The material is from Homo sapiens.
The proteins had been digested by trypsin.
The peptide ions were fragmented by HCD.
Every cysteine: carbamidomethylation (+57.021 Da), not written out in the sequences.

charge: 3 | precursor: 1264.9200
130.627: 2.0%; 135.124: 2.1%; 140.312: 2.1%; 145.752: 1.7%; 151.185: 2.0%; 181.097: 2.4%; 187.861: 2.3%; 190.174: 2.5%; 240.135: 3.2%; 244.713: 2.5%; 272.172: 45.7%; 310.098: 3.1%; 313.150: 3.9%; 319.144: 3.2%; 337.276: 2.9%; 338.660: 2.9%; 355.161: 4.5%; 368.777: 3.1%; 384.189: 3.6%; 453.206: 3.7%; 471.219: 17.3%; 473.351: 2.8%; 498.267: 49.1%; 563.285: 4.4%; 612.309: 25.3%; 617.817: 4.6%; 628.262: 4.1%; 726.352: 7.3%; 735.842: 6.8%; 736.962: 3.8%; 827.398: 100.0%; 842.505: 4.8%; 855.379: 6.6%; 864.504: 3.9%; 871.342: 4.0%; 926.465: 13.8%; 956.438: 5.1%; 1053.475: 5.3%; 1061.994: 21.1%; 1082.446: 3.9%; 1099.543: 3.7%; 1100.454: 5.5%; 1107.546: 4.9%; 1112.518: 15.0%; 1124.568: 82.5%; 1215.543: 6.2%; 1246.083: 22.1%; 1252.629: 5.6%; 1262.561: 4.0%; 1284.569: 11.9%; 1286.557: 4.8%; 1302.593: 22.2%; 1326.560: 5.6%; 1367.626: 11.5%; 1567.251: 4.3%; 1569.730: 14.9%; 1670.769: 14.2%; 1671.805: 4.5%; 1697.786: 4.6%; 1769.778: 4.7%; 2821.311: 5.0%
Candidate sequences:
* PSQASPDTATSTASPAVTPAADASDQDQPTVTNNPEPR	90%
Mods: none
Theoretical neutral mass: 3791.7358 Da
Precursor mass error: +0.6 ppm
Bond coverage: 18 of 37
Taxon: Homo sapiens
Residues whose order the peaks leave open: P1-Q3, P6-A9, S11-A13, P15-V17, P19-A23, S24-D27, P29-T30, P35-E36, P37-R38
Annotated peaks: y2 at 272.172; y4 at 498.267; y5 at 612.309; y6 at 726.352; y7 at 827.398; y8 at 926.465; y10 at 1124.568; y11 at 1252.629; y15 at 1697.786; y20++ at 1061.994; y21++ at 1112.518; y24++ at 1246.083; b3 at 313.150; b4 at 384.189; b5 at 471.219; b9 at 855.379; b10 at 956.438; b13 at 1215.543; b14 at 1302.593; b17 at 1569.730; b18 at 1670.769; y6-NH3++ at 355.161; y10-NH3 at 1107.546; y11-H2O++ at 617.817; y20-NH3++ at 1053.475; b5-H2O at 453.206; b14-H2O at 1284.569; int. PAA at 240.135